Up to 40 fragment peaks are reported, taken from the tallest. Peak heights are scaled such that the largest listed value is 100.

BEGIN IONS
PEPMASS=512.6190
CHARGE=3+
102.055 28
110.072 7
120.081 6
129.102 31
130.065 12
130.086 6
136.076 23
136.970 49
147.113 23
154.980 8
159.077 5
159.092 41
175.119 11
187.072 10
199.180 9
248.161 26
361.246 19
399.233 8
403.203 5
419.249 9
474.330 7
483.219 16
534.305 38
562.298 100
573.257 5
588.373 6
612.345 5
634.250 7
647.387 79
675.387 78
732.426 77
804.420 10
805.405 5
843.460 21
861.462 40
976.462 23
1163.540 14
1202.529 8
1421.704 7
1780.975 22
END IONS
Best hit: LREYLEGSNLITK (very high)
Modified residues: none | Calculated monoisotopic mass: 1534.8355 Da | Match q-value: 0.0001 | Protein: SLIT-ROBO Rho GTPase-activating protein 1 (SRGAP1, Q7Z6B7) | Position in protein: 443-455 | Organism: Homo sapiens | Measured neutral mass: 1534.835 Da | Order taken from the database: L1-E3, G7-S8
Labelled peaks:
Imm-E 102.055
y1-H2O 129.102
y1-NH3 130.086
Imm-Y 136.076
y1 147.113
EG-CO internal 159.077
EG internal 187.072
y2 248.161
y3 361.246
b3 399.233
y4 474.330
a4 534.305
b4 562.298
y5 588.373
a5 647.387
b5 675.387
y7 732.426
b6 804.420
y8-H2O 843.460

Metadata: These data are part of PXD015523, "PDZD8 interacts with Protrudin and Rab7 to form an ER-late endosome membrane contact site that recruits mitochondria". The sample analysed here came from Homo sapiens. The sample: strain: HCT116; material: cells; treatment: DSP crosslinking; extract: immunoprecipitation, on-bead tryptic digest. Cleavage enzyme: trypsin. Tandem mass spectra were obtained on Q Exactive Plus. Charge deconvolution was applied to those fragments whose charge was readable.